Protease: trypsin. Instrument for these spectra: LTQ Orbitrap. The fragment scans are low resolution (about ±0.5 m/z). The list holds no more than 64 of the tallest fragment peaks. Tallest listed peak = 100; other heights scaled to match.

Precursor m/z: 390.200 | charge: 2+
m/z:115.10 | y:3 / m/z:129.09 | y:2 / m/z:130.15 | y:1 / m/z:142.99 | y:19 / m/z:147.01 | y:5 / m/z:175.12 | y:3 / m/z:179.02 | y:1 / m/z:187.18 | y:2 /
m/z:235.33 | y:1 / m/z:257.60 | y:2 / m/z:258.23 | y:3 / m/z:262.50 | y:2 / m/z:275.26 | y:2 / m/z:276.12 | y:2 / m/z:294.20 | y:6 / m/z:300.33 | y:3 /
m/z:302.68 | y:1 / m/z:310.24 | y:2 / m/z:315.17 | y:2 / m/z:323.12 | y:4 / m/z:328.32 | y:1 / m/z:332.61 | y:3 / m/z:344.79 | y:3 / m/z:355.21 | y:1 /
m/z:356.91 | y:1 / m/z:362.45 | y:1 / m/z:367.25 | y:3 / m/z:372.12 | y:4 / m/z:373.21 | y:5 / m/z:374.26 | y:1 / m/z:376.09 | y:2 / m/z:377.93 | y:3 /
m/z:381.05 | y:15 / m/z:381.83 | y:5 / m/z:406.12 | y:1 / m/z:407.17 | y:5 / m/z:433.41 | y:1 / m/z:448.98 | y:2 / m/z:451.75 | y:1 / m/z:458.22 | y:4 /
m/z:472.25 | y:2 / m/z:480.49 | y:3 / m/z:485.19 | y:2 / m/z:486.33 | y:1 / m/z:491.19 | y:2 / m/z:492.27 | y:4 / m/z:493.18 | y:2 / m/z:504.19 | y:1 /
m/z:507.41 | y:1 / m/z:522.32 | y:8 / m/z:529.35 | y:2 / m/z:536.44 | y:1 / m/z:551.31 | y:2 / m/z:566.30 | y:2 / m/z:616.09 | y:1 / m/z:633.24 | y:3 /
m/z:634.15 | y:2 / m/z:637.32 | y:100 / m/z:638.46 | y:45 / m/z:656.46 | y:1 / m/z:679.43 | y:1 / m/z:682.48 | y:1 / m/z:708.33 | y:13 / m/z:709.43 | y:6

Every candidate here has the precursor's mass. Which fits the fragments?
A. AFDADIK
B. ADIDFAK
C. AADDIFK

Candidate C. b and y ions that find a matching peak: 3 for A, 6 for B and 11 for C.

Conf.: 99%
Identified fragments:
- 637.32: y5
- 638.46: y5+i
- 142.99: b2
- 381.05: prec-18^2
- 708.33: y6
- 522.32: y4
- 709.43: y6+i
- 294.20: y2
- 373.21: b4
- 147.01: y1
- 407.17: y3
- 458.22: a5
- 633.24: b6
- 115.10: a2
- 258.23: b3
- 129.09: y1-18
- 374.26: b4+i